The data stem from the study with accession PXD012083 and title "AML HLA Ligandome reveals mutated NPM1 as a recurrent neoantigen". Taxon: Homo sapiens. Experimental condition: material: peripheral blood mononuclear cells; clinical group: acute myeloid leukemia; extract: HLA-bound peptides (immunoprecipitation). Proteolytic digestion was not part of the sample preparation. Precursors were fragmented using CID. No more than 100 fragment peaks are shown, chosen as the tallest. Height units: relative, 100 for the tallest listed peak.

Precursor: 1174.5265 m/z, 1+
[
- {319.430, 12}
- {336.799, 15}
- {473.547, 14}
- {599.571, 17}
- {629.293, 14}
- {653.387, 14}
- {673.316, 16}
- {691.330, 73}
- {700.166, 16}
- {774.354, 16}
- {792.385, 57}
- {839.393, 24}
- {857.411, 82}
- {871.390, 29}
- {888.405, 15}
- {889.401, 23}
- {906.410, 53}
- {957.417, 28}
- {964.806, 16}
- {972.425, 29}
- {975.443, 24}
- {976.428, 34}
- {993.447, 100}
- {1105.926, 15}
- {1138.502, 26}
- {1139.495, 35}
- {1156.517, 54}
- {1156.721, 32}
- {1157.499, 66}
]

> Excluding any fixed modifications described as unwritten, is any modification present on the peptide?
No modification to report.

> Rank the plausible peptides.
TTDPYLTNSY (0.99)

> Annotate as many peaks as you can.
993.45 (b(9)) | 857.41 (y(7)) | 691.33 (b(6)) | 1157.50 (precursor-NH3) | 792.39 (b(7)) | 1156.52 (precursor-H2O) | 906.41 (b(8)) | 976.43 (b(9)-NH3) | 972.43 (y(8)) | 975.44 (b(9)-H2O) | 839.39 (y(7)-H2O) | 889.40 (b(8)-NH3) | 673.32 (b(6)-H2O) | 774.35 (b(7)-H2O) | 888.41 (b(8)-H2O)